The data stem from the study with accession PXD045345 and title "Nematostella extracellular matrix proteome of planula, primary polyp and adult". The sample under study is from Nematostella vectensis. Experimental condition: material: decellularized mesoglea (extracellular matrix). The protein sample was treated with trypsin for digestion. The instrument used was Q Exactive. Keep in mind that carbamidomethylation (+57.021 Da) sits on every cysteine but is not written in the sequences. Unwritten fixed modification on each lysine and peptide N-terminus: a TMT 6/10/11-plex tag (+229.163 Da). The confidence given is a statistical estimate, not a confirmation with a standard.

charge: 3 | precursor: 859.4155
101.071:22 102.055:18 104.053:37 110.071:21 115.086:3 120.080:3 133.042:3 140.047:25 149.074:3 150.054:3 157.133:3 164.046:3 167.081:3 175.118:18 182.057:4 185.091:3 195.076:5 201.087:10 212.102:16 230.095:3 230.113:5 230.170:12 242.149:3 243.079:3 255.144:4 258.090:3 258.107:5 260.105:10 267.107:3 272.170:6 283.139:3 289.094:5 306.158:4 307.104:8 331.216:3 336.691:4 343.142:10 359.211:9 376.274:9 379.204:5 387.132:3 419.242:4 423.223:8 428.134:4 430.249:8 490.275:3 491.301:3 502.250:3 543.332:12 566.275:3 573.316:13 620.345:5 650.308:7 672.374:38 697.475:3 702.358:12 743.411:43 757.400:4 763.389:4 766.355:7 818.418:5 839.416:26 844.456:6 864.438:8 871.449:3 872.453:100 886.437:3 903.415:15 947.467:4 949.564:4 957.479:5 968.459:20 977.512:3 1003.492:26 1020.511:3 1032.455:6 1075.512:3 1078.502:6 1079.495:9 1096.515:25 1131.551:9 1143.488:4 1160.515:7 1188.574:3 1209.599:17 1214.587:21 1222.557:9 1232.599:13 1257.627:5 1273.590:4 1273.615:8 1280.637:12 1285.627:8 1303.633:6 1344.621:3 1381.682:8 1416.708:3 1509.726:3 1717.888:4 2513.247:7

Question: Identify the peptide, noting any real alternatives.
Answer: EALEAEMQTAIQEHEAM[+15.9949]LMR
Estimated probability: 99%
Other candidates: none

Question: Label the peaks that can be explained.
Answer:
101.07 → imm(Q)
102.06 → imm(E)
104.05 → imm(M)
110.07 → imm(H)
175.12 → y1
201.09 → EA internal
212.10 → QT-H2O internal
230.11 → QT internal
230.17 → tag ion
242.15 → IQ internal
258.11 → QE internal
260.11 → MQ internal
267.11 → EH internal
306.16 → y2
331.22 → a1
359.21 → b1
419.24 → y3
430.25 → b2
543.33 → b3
566.28 → y4
573.32 → y5-CH4SO
672.37 → b4
702.36 → y6-CH4SO
743.41 → b5
766.36 → y6
839.42 → y7-CH4SO
844.46 → a6
872.45 → b6
903.42 → y7
968.46 → y8-CH4SO
1003.49 → b7
1032.46 → y8
1079.50 → b17^2
1096.52 → y9-CH4SO
1131.55 → b8
1143.49 → y9-NH3
1160.52 → y9
1209.60 → y10-CH4SO
1214.59 → b9-H2O
1232.60 → b9
1280.64 → y11-CH4SO
1285.63 → b10-H2O
1303.63 → b10
1381.68 → y12-CH4SO
1416.71 → b11

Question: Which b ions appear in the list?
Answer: b1, b2, b3, b4, b5, b6, b7, b8, b9, b10, b11 and b17.